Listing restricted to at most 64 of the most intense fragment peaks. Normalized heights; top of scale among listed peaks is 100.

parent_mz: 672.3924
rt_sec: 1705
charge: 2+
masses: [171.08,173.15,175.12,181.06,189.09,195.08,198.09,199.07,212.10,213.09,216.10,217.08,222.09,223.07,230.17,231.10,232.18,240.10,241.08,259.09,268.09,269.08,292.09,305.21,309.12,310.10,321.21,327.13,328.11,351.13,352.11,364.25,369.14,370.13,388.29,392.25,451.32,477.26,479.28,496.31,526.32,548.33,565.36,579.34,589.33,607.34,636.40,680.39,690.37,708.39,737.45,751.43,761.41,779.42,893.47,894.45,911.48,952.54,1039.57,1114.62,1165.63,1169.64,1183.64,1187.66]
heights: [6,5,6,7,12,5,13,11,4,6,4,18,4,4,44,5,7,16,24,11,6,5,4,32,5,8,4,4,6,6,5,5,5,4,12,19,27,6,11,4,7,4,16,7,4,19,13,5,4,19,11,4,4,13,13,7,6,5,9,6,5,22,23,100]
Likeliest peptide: [TMTpro]-SSQTANK[TMTpro] [99%]
Modified residues: a TMTpro tag on the N-terminus and a TMTpro tag on K7 | Theoretical neutral mass: 1342.7702 Da | Precursor mass error: +0.1 ppm | Intensity explained: 33% | From protein: Poly(ADP-ribose) glycohydrolase (Parg, O88622) | Order taken from the database: none
Identified fragments:
y1: 451.32
y2: 565.36
y3: 636.40
y4: 737.45
y6: 952.54
b1: 392.25
b2: 479.28
b3: 607.34
b4: 708.39
b5: 779.42
b6: 893.47
y2-NH3: 548.33
b3-H2O: 589.33
b4-H2O: 690.37
b5-H2O: 761.41
a1: 364.25
a3: 579.34
a4: 680.39
a5: 751.43
tag ion: 305.21

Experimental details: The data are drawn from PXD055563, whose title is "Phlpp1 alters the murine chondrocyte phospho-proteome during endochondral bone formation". Organism(s): Mus musculus. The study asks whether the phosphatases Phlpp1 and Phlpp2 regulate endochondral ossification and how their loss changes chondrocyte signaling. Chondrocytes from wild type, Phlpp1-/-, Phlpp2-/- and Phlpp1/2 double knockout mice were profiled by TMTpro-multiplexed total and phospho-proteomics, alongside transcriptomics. Sample details: material: chondrocytes; extract: total protein (unenriched); fraction: 05. The proteins were cleaved with trypsin. Recorded on Orbitrap Fusion Lumos.